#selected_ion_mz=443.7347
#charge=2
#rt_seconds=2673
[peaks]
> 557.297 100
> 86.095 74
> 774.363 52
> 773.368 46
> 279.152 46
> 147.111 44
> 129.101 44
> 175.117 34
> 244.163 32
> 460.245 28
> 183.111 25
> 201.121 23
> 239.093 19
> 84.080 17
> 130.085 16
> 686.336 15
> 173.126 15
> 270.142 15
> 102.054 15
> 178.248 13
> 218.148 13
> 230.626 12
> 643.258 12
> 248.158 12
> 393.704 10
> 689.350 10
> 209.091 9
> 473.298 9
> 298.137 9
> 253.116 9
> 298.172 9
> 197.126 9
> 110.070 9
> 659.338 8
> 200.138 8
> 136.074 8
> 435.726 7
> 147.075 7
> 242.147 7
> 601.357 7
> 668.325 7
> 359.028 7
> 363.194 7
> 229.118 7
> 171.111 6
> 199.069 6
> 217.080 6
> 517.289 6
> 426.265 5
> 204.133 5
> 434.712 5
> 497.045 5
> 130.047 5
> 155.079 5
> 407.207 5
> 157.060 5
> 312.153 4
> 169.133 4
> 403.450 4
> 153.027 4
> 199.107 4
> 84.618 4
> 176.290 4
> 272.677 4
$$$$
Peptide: ISEPPTSR
Probability: 99%
Mods: none
Calculated monoisotopic mass: 885.4556 Da
Bond coverage: 6 of 7
Peak labels:
86.095 imm(L/I)
102.054 imm(E)
171.111 int(PT-CO)
173.126 a2
175.117 y1
183.111 b2-H2O
199.069 int(SE-H2O)
199.107 int(PT)
201.121 b2
217.080 int(SE)
230.626 y4^2
279.152 y5^2
312.153 b3-H2O
363.194 y3
460.245 y4
557.297 y5
668.325 y6-H2O
686.336 y6
773.368 y7

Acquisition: The sample: organism: Saccharomyces cerevisiae. Protease used: trypsin. Fragmentation was carried out by HCD.